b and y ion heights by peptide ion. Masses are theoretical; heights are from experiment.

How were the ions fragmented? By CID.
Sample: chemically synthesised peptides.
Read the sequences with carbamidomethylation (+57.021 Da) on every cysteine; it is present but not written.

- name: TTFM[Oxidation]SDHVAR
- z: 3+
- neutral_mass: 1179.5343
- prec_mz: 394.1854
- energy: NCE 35
173.116 | 0.01 = y3(2+)
175.119 | 0.09 = y1
203.103 | 0.16 = b2
241.645 | 0.02 = y4(2+)
246.156 | 0.01 = y2
299.159 | 0.01 = y5(2+)
342.675 | 0.02 = y6(2+)
345.224 | 0.01 = y3
350.171 | 0.01 = b3
416.193 | 0.05 = y7(2+)
418.666 | 0.01 = b7(2+)
468.200 | 0.01 = b8(2+)
482.283 | 0.01 = y4
489.727 | 1.00 = y8(2+)
497.206 | 0.01 = b4
503.719 | 0.01 = b9(2+)
540.251 | 0.11 = y9(2+)
584.238 | 0.01 = b5
684.342 | 0.01 = y6
699.265 | 0.01 = b6
836.324 | 0.01 = b7
END

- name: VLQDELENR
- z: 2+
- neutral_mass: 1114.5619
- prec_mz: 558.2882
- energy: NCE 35
175.119 | 0.03 = y1
213.160 | 0.21 = b2
266.148 | 0.01 = y4(2+)
289.162 | 0.22 = y2
330.669 | 0.01 = y5(2+)
341.218 | 0.15 = b3
388.183 | 0.01 = y6(2+)
418.204 | 0.37 = y3
452.212 | 1.00 = y7(2+)
456.245 | 0.10 = b4
508.754 | 0.31 = y8(2+)
531.289 | 0.34 = y4
585.288 | 0.10 = b5
660.331 | 0.20 = y5
698.372 | 0.13 = b6
775.358 | 0.83 = y6
827.415 | 0.10 = b7
903.417 | 0.93 = y7
941.457 | 0.03 = b8
1016.501 | 0.03 = y8
END

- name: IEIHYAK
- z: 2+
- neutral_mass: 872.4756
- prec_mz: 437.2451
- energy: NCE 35
147.113 | 0.02 = y1
218.150 | 0.02 = y2
243.134 | 0.41 = b2
259.640 | 0.01 = y4(2+)
316.182 | 0.10 = y5(2+)
356.218 | 0.03 = b3
364.192 | 0.01 = b6(2+)
380.703 | 0.04 = y6(2+)
381.213 | 0.15 = y3
493.277 | 0.06 = b4
518.272 | 0.26 = y4
631.356 | 1.00 = y5
656.340 | 0.04 = b5
727.377 | 0.11 = b6
760.399 | 0.26 = y6
END

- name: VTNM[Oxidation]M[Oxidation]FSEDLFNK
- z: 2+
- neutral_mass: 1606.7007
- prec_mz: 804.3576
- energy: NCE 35
261.156 | 0.12 = y2
315.166 | 0.01 = b3
383.193 | 0.01 = y6(2+)
408.224 | 0.31 = y3
426.709 | 0.01 = y7(2+)
462.202 | 0.05 = b4
500.243 | 0.01 = y8(2+)
521.308 | 0.22 = y4
573.760 | 0.01 = y9(2+)
609.237 | 0.07 = b5
636.335 | 0.26 = y5
647.278 | 0.13 = y10(2+)
704.300 | 1.00 = y11(2+)
754.823 | 0.35 = y12(2+)
756.305 | 0.15 = b6
765.378 | 0.15 = y6
843.338 | 0.04 = b7
852.410 | 0.44 = y7
972.380 | 0.06 = b8
999.478 | 0.28 = y8
1087.407 | 0.17 = b9
1146.514 | 0.22 = y9
1200.491 | 0.15 = b10
1293.549 | 0.12 = y10
1347.560 | 0.14 = b11
1407.592 | 0.07 = y11
1461.603 | 0.08 = b12
END

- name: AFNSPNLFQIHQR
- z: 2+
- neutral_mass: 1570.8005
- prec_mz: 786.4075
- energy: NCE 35
303.178 | 0.22 = y2
333.156 | 0.03 = b3
414.727 | 0.01 = y6(2+)
420.188 | 0.11 = b4
440.236 | 0.65 = y3
471.269 | 0.02 = y7(2+)
517.241 | 0.01 = b5
528.291 | 0.03 = y8(2+)
553.320 | 0.42 = y4
576.817 | 0.72 = y9(2+)
620.333 | 0.48 = y10(2+)
631.283 | 0.03 = b6
635.322 | 0.01 = b11(2+)
677.355 | 0.61 = y11(2+)
681.379 | 0.49 = y5
699.352 | 0.05 = b12(2+)
744.367 | 0.11 = b7
750.889 | 0.14 = y12(2+)
828.448 | 0.64 = y6
891.436 | 0.08 = b8
941.532 | 0.20 = y7
1019.495 | 0.09 = b9
1055.574 | 0.13 = y8
1132.579 | 0.17 = b10
1152.627 | 1.00 = y9
1239.659 | 0.15 = y10
1269.637 | 0.25 = b11
1353.702 | 0.05 = y11
1397.696 | 0.12 = b12
END

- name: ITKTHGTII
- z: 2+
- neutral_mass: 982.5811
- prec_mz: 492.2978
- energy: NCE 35
215.139 | 0.26 = b2
245.186 | 0.13 = y2
291.174 | 0.01 = b5(2+)
319.685 | 0.11 = b6(2+)
321.184 | 0.01 = y6(2+)
343.234 | 0.03 = b3
346.234 | 0.01 = y3
370.208 | 0.21 = b7(2+)
385.232 | 0.21 = y7(2+)
426.751 | 1.00 = b8(2+)
435.756 | 0.63 = y8(2+)
444.282 | 0.05 = b4
540.314 | 0.07 = y5
581.341 | 0.18 = b5
638.362 | 0.36 = b6
641.362 | 0.12 = y6
739.410 | 0.33 = b7
769.457 | 0.52 = y7
852.494 | 0.14 = b8
870.504 | 0.20 = y8
END

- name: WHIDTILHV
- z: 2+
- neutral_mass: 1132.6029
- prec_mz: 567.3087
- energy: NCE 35
241.160 | 0.01 = y4(2+)
255.145 | 0.16 = y2
291.684 | 0.01 = y5(2+)
324.146 | 0.77 = b2
327.156 | 0.01 = b5(2+)
349.198 | 0.01 = y6(2+)
368.229 | 0.07 = y3
383.698 | 0.01 = b6(2+)
437.230 | 0.26 = b3
440.240 | 0.01 = b7(2+)
474.269 | 0.45 = y8(2+)
481.313 | 0.04 = y4
508.769 | 0.59 = b8(2+)
552.257 | 0.07 = b4
582.361 | 0.08 = y5
653.304 | 0.02 = b5
697.388 | 0.28 = y6
766.388 | 0.07 = b6
810.472 | 1.00 = y7
879.472 | 0.27 = b7
947.531 | 0.03 = y8
1016.531 | 0.01 = b8
END

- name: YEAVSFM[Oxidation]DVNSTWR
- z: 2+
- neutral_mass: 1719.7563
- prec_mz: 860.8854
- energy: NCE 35
293.113 | 0.11 = b2
361.198 | 0.06 = y2
364.150 | 0.18 = b3
439.212 | 0.01 = y7(2+)
462.246 | 0.09 = y3
463.219 | 0.11 = b4
512.729 | 0.01 = y8(2+)
549.278 | 0.17 = y4
550.251 | 0.06 = b5
586.264 | 0.04 = y9(2+)
629.780 | 0.07 = y10(2+)
663.321 | 0.35 = y5
679.314 | 0.08 = y11(2+)
697.319 | 0.07 = b6
714.832 | 0.23 = y12(2+)
762.389 | 0.12 = y6
779.354 | 0.02 = y13(2+)
844.355 | 0.12 = b7
877.416 | 0.17 = y7
959.382 | 0.07 = b8
1024.452 | 0.30 = y8
1058.450 | 0.11 = b9
1171.520 | 0.28 = y9
1172.493 | 0.15 = b10
1258.552 | 1.00 = y10
1259.525 | 0.27 = b11
1357.620 | 0.16 = y11
1360.573 | 0.05 = b12
1428.658 | 0.07 = y12
1546.652 | 0.05 = b13
1557.700 | 0.01 = y13
END